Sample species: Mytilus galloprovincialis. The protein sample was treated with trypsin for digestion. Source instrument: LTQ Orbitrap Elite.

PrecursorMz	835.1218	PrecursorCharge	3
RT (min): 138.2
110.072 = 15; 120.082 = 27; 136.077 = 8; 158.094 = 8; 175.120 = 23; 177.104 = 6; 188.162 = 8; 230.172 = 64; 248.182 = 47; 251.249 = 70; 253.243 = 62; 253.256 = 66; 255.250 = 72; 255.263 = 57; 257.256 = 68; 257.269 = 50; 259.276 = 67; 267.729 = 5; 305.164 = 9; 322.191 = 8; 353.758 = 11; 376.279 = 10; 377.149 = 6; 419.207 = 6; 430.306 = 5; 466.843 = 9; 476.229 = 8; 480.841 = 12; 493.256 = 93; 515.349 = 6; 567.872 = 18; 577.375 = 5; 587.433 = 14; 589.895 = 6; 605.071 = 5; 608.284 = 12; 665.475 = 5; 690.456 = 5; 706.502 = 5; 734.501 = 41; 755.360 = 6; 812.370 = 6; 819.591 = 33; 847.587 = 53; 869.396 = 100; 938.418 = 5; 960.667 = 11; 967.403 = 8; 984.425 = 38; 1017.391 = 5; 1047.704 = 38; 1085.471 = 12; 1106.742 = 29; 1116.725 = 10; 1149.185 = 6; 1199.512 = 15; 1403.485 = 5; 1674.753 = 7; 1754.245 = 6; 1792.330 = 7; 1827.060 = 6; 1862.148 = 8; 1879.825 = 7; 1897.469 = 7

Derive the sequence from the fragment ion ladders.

With m/z 835.1218 and charge 3+, the precursor has a neutral mass of 2502.344 Da.

Reading from the C-terminal end, the y series starts at water plus a proton (19.018):
y1 175.120: +156.102 = R
y2 322.191: +147.071 = F
y4 493.256: +171.065 = possibly G + N (order not shown)
y5 608.284: +115.028 = D
y6 755.360: +147.076 = F
y7 812.370: +57.010 = G
y8 869.396: +57.026 = G
y9 984.425: +115.029 = tentatively D
y10 1085.471: +101.046 = T
y11 1199.512: +114.041 = N
The whole peptide (MH+) lies 1303.84 above the last y ion, matching a gap of unknown composition

Beginning at a proton (1.007), read the b ions from the N-terminus:
b1 587.433: +586.426 = K(+229.16) with the terminal +229.16
b2 734.501: +147.068 = F
b3 847.587: +113.086 = L/I
b4 960.667: +113.080 = L/I
b5 1047.704: +87.037 = S

Between the cleavages of b 1047.704 and y 1199.512, by the precursor mass: 257.14 = possibly R + T (order not shown)

Result: (+229.16)-K(+229.16)FLLS[257.14 Da]NT[115.029 Da]GGFD[171.065 Da]FR, incomplete where a mass is shown. I and L are not distinguished.

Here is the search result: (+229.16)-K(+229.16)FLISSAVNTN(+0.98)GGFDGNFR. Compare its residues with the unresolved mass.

257.14 = SAV (calculated 257.138)
115.029 = N(+0.98) (calculated 115.027)
171.065 = GN (calculated 171.064)
The peptide's calculated mass is 2502.327 Da.

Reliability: confident, 99%
Annotation: 175.120: y1, 322.191: y2, 493.256: y4, 608.284: y5, 755.360: y6, 812.370: y7, 869.396: y8, 984.425: y9, 1085.471: y10, 1199.512: y11, 587.433: b1, 734.501: b2, 847.587: b3, 960.667: b4, 480.841: b4(2+), 1047.704: b5, 567.872: b6(2+), 158.094: y1-NH3, 305.164: y2-NH3, 419.207: y3-NH3, 476.229: y4-NH3, 967.403: y9-NH3, 515.349: b5-H2O(2+), 1116.725: b6-H2O, 706.502: a2, 819.591: a3, 377.149: int. N(+0.98)GGF, 120.082: F immonium, 230.172: tag ion